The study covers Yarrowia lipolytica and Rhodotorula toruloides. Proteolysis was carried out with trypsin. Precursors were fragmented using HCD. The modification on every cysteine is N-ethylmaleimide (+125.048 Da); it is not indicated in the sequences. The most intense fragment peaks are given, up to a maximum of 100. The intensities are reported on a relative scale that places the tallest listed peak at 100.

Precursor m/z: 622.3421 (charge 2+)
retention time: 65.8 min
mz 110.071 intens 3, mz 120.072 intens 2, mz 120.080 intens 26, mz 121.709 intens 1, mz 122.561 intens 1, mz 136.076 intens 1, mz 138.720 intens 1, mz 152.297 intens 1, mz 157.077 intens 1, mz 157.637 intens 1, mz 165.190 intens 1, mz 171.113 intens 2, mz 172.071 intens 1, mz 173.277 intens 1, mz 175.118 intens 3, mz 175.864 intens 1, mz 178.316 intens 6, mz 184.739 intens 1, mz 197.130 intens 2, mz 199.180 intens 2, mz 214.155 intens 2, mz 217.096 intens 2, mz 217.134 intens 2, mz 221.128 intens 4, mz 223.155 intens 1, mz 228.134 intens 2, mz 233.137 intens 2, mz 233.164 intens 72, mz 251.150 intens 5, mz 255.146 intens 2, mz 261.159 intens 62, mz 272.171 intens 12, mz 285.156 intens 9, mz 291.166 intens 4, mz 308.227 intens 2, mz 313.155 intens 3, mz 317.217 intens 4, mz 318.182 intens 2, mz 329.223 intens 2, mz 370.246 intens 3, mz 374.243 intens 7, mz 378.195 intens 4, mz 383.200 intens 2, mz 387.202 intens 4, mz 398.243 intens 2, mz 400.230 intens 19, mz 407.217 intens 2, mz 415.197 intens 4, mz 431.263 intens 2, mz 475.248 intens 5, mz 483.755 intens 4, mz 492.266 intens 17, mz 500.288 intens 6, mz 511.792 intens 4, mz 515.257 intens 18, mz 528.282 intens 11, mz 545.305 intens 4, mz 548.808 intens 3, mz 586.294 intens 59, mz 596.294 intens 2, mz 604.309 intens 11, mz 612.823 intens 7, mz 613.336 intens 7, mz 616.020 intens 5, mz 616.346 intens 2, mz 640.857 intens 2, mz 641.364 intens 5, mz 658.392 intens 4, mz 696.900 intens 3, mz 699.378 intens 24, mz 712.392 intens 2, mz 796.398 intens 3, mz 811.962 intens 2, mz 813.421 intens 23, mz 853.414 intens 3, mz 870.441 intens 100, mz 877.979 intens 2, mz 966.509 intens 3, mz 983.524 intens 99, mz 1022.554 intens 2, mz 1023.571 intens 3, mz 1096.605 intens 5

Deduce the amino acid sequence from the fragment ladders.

The precursor appears at m/z 622.3421 with charge 2+; its neutral mass is 1242.670 Da.

From a start of water plus a proton (19.018), the y ions read from the C-terminal end:
y1 175.118: +156.100 = R
y2 272.171: +97.053 = P
y3 400.230: +128.059 = Q
y4 515.257: +115.027 = D
y5 586.294: +71.037 = A
y6 699.378: +113.084 = L/I
y7 813.421: +114.043 = N
y8 870.441: +57.020 = G
y9 983.524: +113.083 = L/I
y10 1096.605: +113.081 = L/I
Gap between the last y ion and the whole peptide (MH+): 147.07 = F

b ladder from the N-terminus, baseline proton = 1.007:
b2 261.159: +260.152 = a gap consistent with F + L/I
b3 374.243: +113.084 = L/I
b4 431.263: +57.020 = G
b5 545.305: +114.042 = N
b6 658.392: +113.087 = L/I

Matched to FLLGNLADQPR, 1242.672 Da calc. Caveat: nothing in these steps tells L from I.

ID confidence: 0.99
Fragment matches: 120.080 (Imm-F) | 171.113 (internal LG) | 172.071 (internal GN) | 175.118 (y1) | 228.134 (internal NL) | 233.164 (a2) | 255.146 (y2-NH3) | 261.159 (b2) | 272.171 (y2) | 285.156 (internal LGN) | 374.243 (b3) | 383.200 (y3-NH3) | 400.230 (y3) | 407.217 (y7++) | 431.263 (b4) | 483.755 (y9-NH3++) | 492.266 (y9++) | 515.257 (y4) | 528.282 (b5-NH3) | 545.305 (b5) | 548.808 (y10++) | 586.294 (y5) | 613.336 (prec-H2O++) | 641.364 (b6-NH3) | 658.392 (b6) | 699.378 (y6) | 796.398 (y7-NH3) | 813.421 (y7) | 853.414 (y8-NH3) | 870.441 (y8) | 983.524 (y9) | 1096.605 (y10)